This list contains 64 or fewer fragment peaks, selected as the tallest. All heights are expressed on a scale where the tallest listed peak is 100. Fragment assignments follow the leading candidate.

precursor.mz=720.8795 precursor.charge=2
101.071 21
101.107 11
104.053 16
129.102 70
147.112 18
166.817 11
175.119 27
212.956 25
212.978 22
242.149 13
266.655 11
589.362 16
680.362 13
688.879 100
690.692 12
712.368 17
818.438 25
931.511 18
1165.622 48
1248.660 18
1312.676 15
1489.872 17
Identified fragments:
175.119: y1 +R
589.362: y5
818.438: y7 +ND
931.511: y8 +L
1165.622: y10 +SF
1312.676: y11 +M[+15.9949]
1248.660: y11-CH4SO
101.107: a1
688.879: prec-CH4SO++
712.368: prec-NH3++
104.053: imm. M
First choice: KM[+15.9949]SFLNDLTVTR (near certain)
Calculated mass: 1439.7443 Da; Precursor error: +0.1 ppm; Species: Bos taurus; Order not fixed by the main ion series: S3-F4, N6-D7, L8-T11

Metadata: Organism(s): Bos taurus. Proteins were cut into peptides with trypsin. Mass spectrometer: Q Exactive HF.